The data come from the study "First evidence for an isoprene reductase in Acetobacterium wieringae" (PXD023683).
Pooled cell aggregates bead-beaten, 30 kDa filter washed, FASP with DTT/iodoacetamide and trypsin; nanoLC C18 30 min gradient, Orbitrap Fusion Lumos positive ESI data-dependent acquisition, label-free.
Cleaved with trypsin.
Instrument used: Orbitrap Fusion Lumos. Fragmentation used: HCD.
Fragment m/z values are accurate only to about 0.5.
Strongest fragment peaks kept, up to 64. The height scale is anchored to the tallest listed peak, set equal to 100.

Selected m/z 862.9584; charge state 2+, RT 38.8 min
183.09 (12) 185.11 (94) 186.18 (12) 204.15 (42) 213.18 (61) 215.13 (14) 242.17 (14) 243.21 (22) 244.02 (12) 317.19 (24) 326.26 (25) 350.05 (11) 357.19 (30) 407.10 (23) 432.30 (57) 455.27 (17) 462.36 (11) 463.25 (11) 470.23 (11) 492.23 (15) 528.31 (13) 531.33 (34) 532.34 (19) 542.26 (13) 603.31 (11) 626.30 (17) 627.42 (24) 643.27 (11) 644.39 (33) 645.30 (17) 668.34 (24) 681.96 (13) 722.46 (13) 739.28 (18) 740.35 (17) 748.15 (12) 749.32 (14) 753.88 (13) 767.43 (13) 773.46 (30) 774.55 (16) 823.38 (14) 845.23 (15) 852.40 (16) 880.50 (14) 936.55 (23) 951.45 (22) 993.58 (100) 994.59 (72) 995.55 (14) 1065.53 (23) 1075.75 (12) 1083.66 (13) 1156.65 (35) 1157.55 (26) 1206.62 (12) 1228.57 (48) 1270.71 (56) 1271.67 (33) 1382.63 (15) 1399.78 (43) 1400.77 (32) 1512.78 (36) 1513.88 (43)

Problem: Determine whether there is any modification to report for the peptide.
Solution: None.

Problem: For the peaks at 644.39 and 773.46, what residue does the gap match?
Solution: Gap: 129.07 | Match: glutamate (E) | Residue mass: 129.04

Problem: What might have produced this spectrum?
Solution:
- VILENYGYEIVDLGK (0.99)

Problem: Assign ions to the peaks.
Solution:
- 204.15: y2
- 317.19: y3
- 432.30: y4
- 531.33: y5
- 644.39: y6
- 773.46: y7
- 936.55: y8
- 993.58: y9
- 1156.65: y10
- 1270.71: y11
- 1399.78: y12
- 1512.78: y13
- 213.18: b2
- 326.26: b3
- 455.27: b4
- 627.42: y6-NH3
- 1382.63: y12-NH3
- 185.11: a2
- 645.30: y6 13C
- 774.55: y7 13C
- 994.59: y9 13C
- 1157.55: y10 13C
- 1271.67: y11 13C
- 1400.77: y12 13C

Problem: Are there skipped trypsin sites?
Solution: None were missed.